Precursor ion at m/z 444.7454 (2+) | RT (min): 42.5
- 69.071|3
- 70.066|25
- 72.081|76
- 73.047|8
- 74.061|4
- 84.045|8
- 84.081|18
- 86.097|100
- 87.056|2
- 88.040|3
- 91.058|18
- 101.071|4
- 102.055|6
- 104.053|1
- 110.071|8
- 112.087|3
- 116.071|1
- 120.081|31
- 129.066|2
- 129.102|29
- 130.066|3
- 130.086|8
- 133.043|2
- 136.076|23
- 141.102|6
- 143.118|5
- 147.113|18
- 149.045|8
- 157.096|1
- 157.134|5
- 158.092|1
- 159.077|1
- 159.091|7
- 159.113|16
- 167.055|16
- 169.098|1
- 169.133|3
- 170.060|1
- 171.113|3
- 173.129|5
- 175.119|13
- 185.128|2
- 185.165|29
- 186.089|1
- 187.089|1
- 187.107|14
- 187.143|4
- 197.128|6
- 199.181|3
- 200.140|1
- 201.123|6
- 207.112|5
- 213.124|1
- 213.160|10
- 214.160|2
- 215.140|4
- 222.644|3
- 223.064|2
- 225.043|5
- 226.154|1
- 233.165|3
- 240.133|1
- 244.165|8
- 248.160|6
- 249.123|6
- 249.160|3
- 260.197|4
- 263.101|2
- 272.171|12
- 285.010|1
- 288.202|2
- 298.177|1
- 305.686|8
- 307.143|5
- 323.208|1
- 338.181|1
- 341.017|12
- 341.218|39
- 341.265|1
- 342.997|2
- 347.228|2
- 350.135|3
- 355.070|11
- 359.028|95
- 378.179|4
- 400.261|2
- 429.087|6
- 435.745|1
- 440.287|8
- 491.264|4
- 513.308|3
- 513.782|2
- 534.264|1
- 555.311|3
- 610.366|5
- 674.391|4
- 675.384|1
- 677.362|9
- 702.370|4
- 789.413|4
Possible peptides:
1. VSFDVPPK 0.99
Molecular formula: C42H65N9O12 | Explained intensity: 34% | Protein: Tyrosinase copper-binding domain-containing protein (100116823, A0A7M6UVN2) | Protein positions: 25-32 | Organism: Nasonia vitripennis | Neutral mass: 887.476 Da | Order taken from the database: none
Peak identities:
70.066,imm. P
72.081,imm. V
84.081,imm. K-NH3
88.040,imm. D
120.081,imm. F
129.102,y1-H2O+
130.086,y1-NH3+
147.113,y1+
159.113,a2+
169.098,b2-H2O+
187.107,b2+
226.154,y2-H2O+
244.165,y2+
323.208,y3-H2O+
341.218,y3+
350.135,internal-SFD
440.287,y4+
555.311,y5+
789.413,y7+

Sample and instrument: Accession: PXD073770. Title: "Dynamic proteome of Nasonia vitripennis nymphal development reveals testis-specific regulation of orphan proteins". The sample derives from Nasonia vitripennis. The digesting enzyme was trypsin. For these measurements the instrument was Q Exactive HF.